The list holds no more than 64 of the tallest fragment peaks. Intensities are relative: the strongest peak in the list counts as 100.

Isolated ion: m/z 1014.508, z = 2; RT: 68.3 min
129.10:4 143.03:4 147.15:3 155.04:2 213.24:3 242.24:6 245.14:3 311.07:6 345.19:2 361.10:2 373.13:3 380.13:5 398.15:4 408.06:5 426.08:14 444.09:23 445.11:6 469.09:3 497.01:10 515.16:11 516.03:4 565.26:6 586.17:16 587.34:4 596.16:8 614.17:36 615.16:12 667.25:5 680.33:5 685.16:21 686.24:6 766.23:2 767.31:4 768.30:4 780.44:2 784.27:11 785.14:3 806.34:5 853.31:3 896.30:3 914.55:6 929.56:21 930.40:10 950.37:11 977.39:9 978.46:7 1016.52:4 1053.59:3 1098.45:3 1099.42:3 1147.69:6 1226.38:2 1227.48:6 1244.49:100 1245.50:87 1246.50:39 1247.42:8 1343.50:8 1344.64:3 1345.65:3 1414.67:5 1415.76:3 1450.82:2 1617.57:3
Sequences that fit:
#1 AVPGSSDAVPGIGNIQSEAMK (confidence 90%)
Calculated monoisotopic mass: 2026.9994 Da
Measured neutral mass: 2027.001 Da
Stretches of unproven order: A1-V2, P3-D7, P10-I12, G13-N14, I15-M20
Marked peaks: 147.15 y1, 806.34 y7, 977.39 y9, 1244.49 y12, 1343.50 y13, 1414.67 y14, 929.56 y19++, 614.17 b7, 685.16 b8, 784.27 b9, 1227.48 y12-NH3, 596.16 b7-H2O, 667.25 b8-H2O, 766.23 b9-H2O, 143.03 a2, 586.17 a7, 853.31 a10, 615.16 b7 M+1, 686.24 b8 M+1, 785.14 b9 M+1, 978.46 y9 M+1, 1245.50 y12 M+1, 1344.64 y13 M+1, 1415.76 y14 M+1

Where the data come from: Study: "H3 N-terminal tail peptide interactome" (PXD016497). Sample from Xenopus laevis. The protease used was trypsin. The instrument was Orbitrap Fusion, and the fragmentation method was HCD. Expect fragment mass errors of up to 0.5 m/z.